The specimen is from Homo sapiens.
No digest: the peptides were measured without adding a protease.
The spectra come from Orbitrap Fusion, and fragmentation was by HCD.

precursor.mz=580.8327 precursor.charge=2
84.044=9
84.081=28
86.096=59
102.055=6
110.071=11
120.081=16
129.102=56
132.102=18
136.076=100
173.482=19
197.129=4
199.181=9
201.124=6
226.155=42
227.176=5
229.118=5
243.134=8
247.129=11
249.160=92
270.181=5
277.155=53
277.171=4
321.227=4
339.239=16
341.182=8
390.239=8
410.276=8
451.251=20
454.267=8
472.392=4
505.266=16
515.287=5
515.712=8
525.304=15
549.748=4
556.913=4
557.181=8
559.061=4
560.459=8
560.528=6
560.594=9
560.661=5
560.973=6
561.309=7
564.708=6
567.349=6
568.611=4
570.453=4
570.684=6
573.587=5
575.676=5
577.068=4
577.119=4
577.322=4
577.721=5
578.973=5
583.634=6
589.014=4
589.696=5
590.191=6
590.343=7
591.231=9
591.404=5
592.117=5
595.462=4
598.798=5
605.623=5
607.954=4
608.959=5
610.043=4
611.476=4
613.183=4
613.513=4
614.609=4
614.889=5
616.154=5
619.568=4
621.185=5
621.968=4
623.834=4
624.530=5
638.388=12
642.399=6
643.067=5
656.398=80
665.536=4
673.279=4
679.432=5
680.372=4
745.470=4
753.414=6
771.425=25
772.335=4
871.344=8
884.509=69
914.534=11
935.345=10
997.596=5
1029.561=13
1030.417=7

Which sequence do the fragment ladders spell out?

The neutral mass of the precursor (m/z 580.8327, 2+) is 1159.651 Da.

y ladder as read from the C-terminus, with water plus a proton (19.018) as the base:
y1 132.102: +113.084 = L/I
y2 247.129: +115.027 = D
y ion 656.398: +409.269 = a gap that this step does not resolve
y ion 771.425: +115.027 = D
y ion 884.509: +113.084 = L/I
y ion 997.596: +113.087 = L/I
MH+ minus the last y ion: 163.06 = Y

Stepping through the b ions from the N-terminus, beginning from a proton (1.007):
b2 277.155: +276.148 = a gap (could be L/I + Y, in either order)
b3 390.239: +113.084 = L/I
b4 505.266: +115.027 = D
b ion 914.534: +409.268 = a gap that this step does not resolve
b ion 1029.561: +115.027 = D
End of the b ladder to MH+ - H2O: 113.09 = L/I

Partial sequence: YLLD{409.268}DL. Read L as L or I.

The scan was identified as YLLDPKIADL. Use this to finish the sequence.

409.268 = PKIA (calculated 409.269)
The whole peptide comes to 1159.649 Da, against 1159.651 measured.

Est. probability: 0.99
Labelled peaks: 136.076 is immonium Y, 249.160 is a(2), 656.398 is y(6), 884.509 is y(8), 86.096 is immonium L/I, 277.155 is b(2), 226.155 is PK internal, 84.081 is immonium K-NH3, 771.425 is y(7), 132.102 is y(1), 339.239 is PKI internal, 505.266 is b(4), 525.304 is PKIAD internal, 1029.561 is b(9), 638.388 is y(6)-H2O, 247.129 is y(2), 914.534 is b(8), 199.181 is LL-CO internal, 410.276 is PKIA internal, 341.182 is DPK internal, 454.267 is LDPK internal, 390.239 is b(3), 753.414 is y(7)-H2O, 229.118 is y(2)-H2O, 227.176 is LL internal, 515.287 is b(9)^2+, 997.596 is y(9)